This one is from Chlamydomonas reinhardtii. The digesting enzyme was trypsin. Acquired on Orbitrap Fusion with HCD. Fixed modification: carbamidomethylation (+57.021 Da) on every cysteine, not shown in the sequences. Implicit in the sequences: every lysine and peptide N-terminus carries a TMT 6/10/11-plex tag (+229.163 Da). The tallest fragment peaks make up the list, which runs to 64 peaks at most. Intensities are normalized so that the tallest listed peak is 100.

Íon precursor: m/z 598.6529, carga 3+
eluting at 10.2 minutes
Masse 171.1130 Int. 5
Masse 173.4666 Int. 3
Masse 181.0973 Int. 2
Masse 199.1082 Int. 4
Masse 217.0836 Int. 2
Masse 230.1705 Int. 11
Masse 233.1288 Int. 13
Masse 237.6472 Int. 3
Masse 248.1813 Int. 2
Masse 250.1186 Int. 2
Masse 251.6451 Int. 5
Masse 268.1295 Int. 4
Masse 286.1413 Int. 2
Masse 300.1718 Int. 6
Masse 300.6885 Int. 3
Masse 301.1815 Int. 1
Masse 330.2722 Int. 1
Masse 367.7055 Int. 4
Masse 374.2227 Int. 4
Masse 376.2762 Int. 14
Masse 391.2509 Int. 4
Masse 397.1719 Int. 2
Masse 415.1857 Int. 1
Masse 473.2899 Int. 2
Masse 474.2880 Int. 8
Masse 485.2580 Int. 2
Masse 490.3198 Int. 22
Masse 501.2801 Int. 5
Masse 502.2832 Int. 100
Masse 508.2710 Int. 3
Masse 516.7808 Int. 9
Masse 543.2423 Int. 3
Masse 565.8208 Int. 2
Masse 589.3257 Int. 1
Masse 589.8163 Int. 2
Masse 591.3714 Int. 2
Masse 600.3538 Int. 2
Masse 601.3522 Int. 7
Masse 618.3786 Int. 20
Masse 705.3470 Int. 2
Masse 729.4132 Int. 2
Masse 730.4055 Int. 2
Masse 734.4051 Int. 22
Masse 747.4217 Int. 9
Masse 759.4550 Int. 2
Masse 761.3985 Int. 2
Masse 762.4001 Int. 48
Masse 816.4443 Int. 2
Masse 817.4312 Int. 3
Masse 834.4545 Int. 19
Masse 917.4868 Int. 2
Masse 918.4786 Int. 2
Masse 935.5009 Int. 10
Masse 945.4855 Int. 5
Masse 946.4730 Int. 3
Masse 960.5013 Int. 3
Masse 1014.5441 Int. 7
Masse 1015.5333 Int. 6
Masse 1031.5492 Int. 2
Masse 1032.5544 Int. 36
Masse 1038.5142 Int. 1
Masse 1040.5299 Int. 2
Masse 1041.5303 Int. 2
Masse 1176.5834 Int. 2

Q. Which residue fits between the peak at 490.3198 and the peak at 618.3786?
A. The step is 128.0588; glutamine (Q) has residue mass 128.0586 and matches it.

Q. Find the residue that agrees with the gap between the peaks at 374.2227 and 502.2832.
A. It works out to 128.0605, which fits glutamine (Q) (residue mass 128.0586).

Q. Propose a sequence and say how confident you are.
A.
1. SGQPYPTSEQNK (99%)

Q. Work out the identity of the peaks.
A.
y1 376.28
y2 490.32
y3 618.38
y4 747.42
y5 834.45
y6 935.50
y7 1032.55
y7(2+) 516.78
b2 374.22
b3 502.28
b5 762.40
b7 960.50
b9 1176.58
y2-NH3 473.29
y3-NH3 601.35
y3-NH3(2+) 301.18
y4-H2O 729.41
y5-H2O 816.44
y5-NH3 817.43
y6-H2O 917.49
y6-NH3 918.48
y7-H2O 1014.54
y7-NH3 1015.53
y7-NH3(2+) 508.27
b3-NH3 485.26
a3 474.29
a5 734.41
PT-CO internal 171.11
PT-H2O internal 181.10
PT internal 199.11
SE internal 217.08
PTS-H2O internal 268.13
PTS internal 286.14
PTSE internal 415.19
PTSEQ internal 543.24
cleaved tag 230.17

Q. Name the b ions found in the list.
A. b2, b3, b5, b7 and b9.

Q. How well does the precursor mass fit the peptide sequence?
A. The calculated m/z is 598.6527, so the error is +0.4 ppm.